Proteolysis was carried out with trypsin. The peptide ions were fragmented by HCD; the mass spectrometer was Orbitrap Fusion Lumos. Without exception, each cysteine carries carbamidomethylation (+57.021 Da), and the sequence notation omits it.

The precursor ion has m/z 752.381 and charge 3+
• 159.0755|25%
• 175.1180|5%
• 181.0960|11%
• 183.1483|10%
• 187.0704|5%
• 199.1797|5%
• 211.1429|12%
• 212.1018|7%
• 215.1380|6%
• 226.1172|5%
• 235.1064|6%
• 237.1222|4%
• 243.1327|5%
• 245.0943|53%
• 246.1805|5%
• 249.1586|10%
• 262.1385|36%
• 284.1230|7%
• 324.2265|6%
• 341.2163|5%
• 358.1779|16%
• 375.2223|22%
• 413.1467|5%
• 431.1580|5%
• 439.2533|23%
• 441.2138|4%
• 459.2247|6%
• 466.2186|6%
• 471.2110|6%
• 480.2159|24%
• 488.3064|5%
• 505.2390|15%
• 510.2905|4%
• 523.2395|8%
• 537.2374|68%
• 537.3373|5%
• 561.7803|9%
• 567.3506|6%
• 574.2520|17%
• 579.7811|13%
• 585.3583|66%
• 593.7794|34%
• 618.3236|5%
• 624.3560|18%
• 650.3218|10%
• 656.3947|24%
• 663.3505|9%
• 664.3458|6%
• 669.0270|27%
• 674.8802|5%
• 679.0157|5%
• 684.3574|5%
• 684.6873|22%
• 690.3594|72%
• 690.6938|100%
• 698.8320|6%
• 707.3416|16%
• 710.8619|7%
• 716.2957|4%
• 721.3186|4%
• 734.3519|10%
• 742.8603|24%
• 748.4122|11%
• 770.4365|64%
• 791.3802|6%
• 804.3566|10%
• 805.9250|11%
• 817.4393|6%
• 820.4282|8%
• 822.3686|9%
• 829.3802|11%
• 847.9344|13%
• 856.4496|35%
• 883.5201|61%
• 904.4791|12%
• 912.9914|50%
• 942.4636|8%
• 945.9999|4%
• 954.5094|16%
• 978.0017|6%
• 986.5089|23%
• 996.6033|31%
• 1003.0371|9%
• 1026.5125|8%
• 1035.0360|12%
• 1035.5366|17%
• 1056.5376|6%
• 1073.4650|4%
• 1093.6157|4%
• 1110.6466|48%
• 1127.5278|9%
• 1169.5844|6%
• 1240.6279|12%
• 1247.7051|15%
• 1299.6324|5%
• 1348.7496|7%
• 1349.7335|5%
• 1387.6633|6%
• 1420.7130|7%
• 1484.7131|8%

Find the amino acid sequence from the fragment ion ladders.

Precursor m/z = 752.381, charge = 3+, neutral mass = 2254.121 Da.

The y series is read from the C-terminus and starts from water plus a proton (19.018):
y2 262.1385: +243.1207 = a gap that fits D + K, or G + W, or R + S (order open)
y3 375.2223: +113.0838 = L/I
y4 488.3064: +113.0841 = L/I
y5 585.3583: +97.0519 = P
y6 656.3947: +71.0364 = A
y7 770.4365: +114.0418 = N
y8 883.5201: +113.0836 = L/I
y9 996.6033: +113.0832 = L/I
y10 1110.6466: +114.0433 = N
y11 1247.7051: +137.0585 = H
y12 1348.7496: +101.0445 = T
Remaining mass between the last y ion and MH+: 906.38 = residues not identified by this step

From the N-terminus, the b series, with one proton (1.007) as its origin:
b ion 187.0704: +186.0631 = a gap that fits W, or A + D, or E + G (order open)
b ion 284.1230: +97.0526 = P
b ion 431.1580: +147.0350 = M(+15.99)

Between the cleavages of b 431.1580 and y 1348.7496, by the precursor mass: 476.23 = residues not identified by this step

Putting the steps together: [gap 186.0631]PM(ox)[gap 476.23]THNLLNAPLL[gap 243.1207]. This is not a full sequence. I and L are not distinguished.

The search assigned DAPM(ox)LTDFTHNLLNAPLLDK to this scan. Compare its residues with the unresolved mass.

The gap of 186.0631 is DA, calculated 186.064.
The gap of 476.23 is LTDF, calculated 476.227.
The gap of 243.1207 is DK, calculated 243.122.
The whole peptide comes to 2254.130 Da, against 2254.121 measured.

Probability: 0.99
Explained peaks:
mz,ion
159.08,a2
183.15,PL-CO internal
187.07,b2
211.14,PL internal
215.14,LT internal
245.09,PM(ox) internal
262.14,y2
284.12,b3
324.23,PLL internal
341.22,NLL internal
358.18,PM(ox)L internal
375.22,y3
413.15,b4-H2O
431.16,b4
439.25,PLLD internal
459.22,PM(ox)LT internal
488.31,y4
567.35,y5-H2O
574.25,PM(ox)LTD internal
585.36,y5
624.36,y11²⁺
656.39,y6
674.88,y12²⁺
690.36,y18³⁺
690.69,y18³⁺ isotope
721.32,PM(ox)LTDF internal
734.35,b13-H2O²⁺
748.41,y13²⁺
770.44,y7
805.93,y14²⁺
847.93,y15-NH3²⁺
856.45,y15²⁺
883.52,y8
904.48,y16-NH3²⁺
912.99,y16²⁺
954.51,y17-CH4SO²⁺
978.00,y17-NH3²⁺
986.51,y17²⁺
996.60,y9
1003.04,y18-CH4SO²⁺
1035.04,y18²⁺
1035.54,y18²⁺ isotope
1093.62,y10-NH3
1110.65,y10
1247.71,y11
1348.75,y12